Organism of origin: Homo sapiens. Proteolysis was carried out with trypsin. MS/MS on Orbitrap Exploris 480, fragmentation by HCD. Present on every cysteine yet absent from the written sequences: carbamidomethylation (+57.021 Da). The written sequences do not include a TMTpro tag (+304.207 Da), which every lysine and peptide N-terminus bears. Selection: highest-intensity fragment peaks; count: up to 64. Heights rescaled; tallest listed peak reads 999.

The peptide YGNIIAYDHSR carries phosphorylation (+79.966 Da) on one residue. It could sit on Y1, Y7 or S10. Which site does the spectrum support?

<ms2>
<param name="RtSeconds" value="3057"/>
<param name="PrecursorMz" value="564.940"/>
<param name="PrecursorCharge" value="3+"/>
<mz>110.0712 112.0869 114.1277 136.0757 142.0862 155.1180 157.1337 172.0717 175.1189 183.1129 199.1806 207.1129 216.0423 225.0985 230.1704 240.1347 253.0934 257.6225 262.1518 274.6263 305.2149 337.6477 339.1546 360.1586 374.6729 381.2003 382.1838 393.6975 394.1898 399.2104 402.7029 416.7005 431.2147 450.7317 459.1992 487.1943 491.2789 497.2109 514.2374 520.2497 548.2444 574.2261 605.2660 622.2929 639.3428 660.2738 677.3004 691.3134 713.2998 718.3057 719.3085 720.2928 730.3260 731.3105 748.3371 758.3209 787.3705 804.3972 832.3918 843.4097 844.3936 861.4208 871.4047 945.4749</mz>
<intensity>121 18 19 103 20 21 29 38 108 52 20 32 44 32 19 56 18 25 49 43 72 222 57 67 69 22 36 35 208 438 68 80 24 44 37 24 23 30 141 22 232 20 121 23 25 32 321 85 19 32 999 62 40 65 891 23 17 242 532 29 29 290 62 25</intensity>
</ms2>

The site is Y1, and the peptide is written Y[+79.9663]GNIIAYDHSR. The ions b3+ at 719.3085, y6+ at 748.3371 and b4+ at 832.3918 fit Y1 and not Y7. b3+ at 719.3085, y6+ at 748.3371 and b4+ at 832.3918: consistent with Y1, not with S10.

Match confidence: 99%
Fragment annotation:
  719.3085 b3+
  748.3371 y6+
  832.3918 b4+
  399.2104 y3+
  677.3004 y5+
  861.4208 y7+
  804.3972 a4+
  548.2444 b1+
  514.2374 y4+
  110.0712 imm. H
  605.2660 b2+
  175.1189 y1+
  136.0757 imm. Y
  691.3134 a3+
  305.2149 tag ion
  374.6729 y6++
  731.3105 y6-NH3+
  339.1546 y5++
  262.1518 y2+
  216.0423 imm. Y(ph)
  730.3260 y6-H2O+
  172.0717 internal GN
  382.1838 y3-NH3+
  225.0985 internal HS
  660.2738 y5-NH3+
  497.2109 y4-NH3+
  844.3936 y7-NH3+
  843.4097 y7-H2O+
  945.4749 b5+
  257.6225 y4++
  431.2147 y7++
  487.1943 internal AYDH
  381.2003 y3-H2O+
  520.2497 a1+
  112.0869 imm. R-NH3
  253.0934 internal DH